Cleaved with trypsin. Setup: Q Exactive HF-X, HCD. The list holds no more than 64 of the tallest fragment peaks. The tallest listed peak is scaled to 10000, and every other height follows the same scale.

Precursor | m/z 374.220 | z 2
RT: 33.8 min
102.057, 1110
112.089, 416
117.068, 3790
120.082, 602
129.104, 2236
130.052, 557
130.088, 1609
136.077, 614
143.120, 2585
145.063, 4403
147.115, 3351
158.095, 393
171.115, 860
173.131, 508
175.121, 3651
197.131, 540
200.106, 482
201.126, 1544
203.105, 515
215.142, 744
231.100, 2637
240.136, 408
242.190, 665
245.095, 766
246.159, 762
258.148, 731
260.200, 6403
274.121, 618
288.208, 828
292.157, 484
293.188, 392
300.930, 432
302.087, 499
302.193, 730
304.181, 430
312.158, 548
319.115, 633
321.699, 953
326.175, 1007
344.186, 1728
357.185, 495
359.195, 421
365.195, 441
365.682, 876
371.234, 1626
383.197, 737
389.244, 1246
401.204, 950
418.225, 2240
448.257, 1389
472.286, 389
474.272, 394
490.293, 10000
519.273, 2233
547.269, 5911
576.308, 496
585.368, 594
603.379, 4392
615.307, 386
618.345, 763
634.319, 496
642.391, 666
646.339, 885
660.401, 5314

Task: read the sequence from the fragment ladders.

At charge 2+, a precursor m/z of 374.220 gives a neutral mass of 746.425 Da.

y series (read from the C-terminus; start 19.018, water plus a proton):
y1 147.115: +128.097 = K
y2 260.200: +113.085 = L/I
y3 389.244: +129.044 = E
y4 490.293: +101.049 = T
y5 603.379: +113.086 = L/I
y6 660.401: +57.022 = G
Last y -> MH+ (whole peptide): 87.03 = S

b ions: N-terminus first, starting mass one proton (1.007):
b2 145.063: +144.056 = tentatively G + S, order unknown
b3 258.148: +113.085 = L/I
b4 359.195: +101.047 = T
From the last b ion to the whole peptide (MH+, less water): 370.23 = a gap (residues unknown)

SGLTELK, calculated mass 746.417 Da, is the peptide that was matched. Note that the steps do not separate L from I.

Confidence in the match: 99%
Ion assignments:
490.293  y4
260.200  y2
660.401  y6
145.063  b2
603.379  y5
117.068  a2
147.115  y1
231.100  internal TE
143.120  internal GL-CO
129.104  y1-H2O
344.186  internal LTE
371.234  y3-H2O
130.088  y1-NH3
389.244  y3
102.057  imm(E)
326.175  internal LTE-H2O
321.699  y6-H2O++
171.115  internal GL
215.142  internal LT
258.148  b3
302.193  y5++
642.391  y6-H2O
242.190  y2-H2O
585.368  y5-H2O
197.131  internal LT-H2O
203.105  internal TE-CO
359.195  b4
240.136  b3-H2O
293.188  y5-H2O++
472.286  y4-H2O